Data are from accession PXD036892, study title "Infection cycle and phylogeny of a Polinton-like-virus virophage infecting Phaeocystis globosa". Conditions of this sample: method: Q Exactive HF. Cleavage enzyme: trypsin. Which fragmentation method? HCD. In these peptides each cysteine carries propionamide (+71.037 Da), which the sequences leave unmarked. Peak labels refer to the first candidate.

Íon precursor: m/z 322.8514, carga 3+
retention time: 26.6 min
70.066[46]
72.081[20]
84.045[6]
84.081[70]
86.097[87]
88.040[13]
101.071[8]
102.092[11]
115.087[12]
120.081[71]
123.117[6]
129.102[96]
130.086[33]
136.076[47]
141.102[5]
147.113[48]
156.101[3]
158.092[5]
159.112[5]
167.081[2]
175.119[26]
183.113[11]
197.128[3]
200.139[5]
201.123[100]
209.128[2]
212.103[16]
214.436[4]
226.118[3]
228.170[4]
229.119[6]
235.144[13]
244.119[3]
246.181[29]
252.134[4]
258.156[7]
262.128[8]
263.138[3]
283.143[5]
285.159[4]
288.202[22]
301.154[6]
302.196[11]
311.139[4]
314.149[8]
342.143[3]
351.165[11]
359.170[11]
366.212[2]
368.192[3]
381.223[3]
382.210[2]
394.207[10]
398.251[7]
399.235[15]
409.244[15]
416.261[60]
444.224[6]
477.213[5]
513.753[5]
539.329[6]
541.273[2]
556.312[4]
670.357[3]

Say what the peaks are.
147.113,y1
246.181,y2
409.244,y3
556.312,y4
670.357,y5
200.139,b2
129.102,y1-H2O
130.086,y1-NH3
228.170,y2-H2O
183.113,b2-NH3
394.207,b4-NH3
541.273,b5-NH3
359.170,internal PNF
70.066,imm. P
72.081,imm. V
84.081,imm. K-NH3
120.081,imm. F
136.076,imm. Y

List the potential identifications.
AKPNFYVK (0.99)

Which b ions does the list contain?
b2.